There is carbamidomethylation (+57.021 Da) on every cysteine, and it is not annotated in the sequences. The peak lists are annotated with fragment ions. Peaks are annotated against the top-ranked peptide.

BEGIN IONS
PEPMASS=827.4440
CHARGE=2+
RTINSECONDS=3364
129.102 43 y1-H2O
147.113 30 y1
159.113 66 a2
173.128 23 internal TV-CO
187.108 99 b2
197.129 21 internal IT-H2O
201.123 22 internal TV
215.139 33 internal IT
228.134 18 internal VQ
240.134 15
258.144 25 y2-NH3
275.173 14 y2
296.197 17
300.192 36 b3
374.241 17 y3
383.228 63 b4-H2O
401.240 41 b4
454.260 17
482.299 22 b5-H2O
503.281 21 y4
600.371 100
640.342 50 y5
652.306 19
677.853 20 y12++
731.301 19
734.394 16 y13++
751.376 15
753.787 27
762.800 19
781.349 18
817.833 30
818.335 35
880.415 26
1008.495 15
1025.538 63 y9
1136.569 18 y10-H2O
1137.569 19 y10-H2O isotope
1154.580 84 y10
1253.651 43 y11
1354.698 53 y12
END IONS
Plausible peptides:
#1 SVITVEGNTLHEVQK - 99%
Modifications: none | Chemical formula: C71H120N20O25 | Protein: Fatty acid-binding protein, muscle (GEV33_010106, A0A8J6HDJ3) | Protein's organism: Tenebrio molitor | Order not fixed by the main ion series: S1-V2, G7-L10

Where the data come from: Sample origin: Tenebrio molitor. Conditions of this sample: material: ovary; time: 1 days post-eclosion. The sample was digested using trypsin. The peptide ions were fragmented by HCD; the mass spectrometer was Q Exactive HF.